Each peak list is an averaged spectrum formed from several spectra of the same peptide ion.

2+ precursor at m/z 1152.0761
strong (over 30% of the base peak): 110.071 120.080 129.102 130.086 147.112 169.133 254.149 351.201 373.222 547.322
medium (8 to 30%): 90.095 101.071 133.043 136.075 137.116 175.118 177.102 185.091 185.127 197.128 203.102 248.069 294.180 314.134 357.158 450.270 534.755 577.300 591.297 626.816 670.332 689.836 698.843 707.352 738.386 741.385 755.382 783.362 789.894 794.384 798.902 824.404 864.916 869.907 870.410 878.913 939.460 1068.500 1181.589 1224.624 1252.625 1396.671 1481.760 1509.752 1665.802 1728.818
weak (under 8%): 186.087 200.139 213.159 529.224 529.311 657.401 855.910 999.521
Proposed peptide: TTESQVHRELASGLSC(cam)PVGFK
Confidence in the match: 99%
Intensity explained: 80% | Bonds covered: 15 of 20 | From protein: Phospho-2-dehydro-3-deoxyheptonate aldolase, Phe-sensitive (aroG, P0AB91) | Organism: Escherichia coli | Residues the ladder does not order: E3-H7
Peaks accounted for: y1 at 147.112; y2 at 294.180; y3 at 351.201; y4 at 450.270; y5 at 547.322; y6 at 707.352; y7 at 794.384; b2 at 203.102; b7 at 783.362; b8 at 939.460; b9 at 1068.500; b10 at 1181.589; b10++ at 591.297; b11 at 1252.625; b11++ at 626.816; b12++ at 670.332; b13 at 1396.671; b13++ at 698.843; b14 at 1509.752; b14++ at 755.382; b15++ at 798.902; b16++ at 878.913; y1-H2O at 129.102; y1-NH3 at 130.086; b2-H2O at 185.091; b3-H2O at 314.134; b5-H2O at 529.224; b13-H2O++ at 689.836; b15-H2O++ at 789.894; b16-H2O++ at 869.907; b16-NH3++ at 870.410; a11 at 1224.624; a14 at 1481.760; internal PV-CO at 169.133; internal LA at 185.127; internal PV at 197.128; internal SC(cam) at 248.069; internal PVG at 254.149; internal C(cam)PV at 357.158; imm. Q at 101.071; imm. H at 110.071; imm. F at 120.080; imm. C(cam) at 133.043

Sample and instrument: Material from Escherichia coli was analysed. Precursor fragmentation: HCD.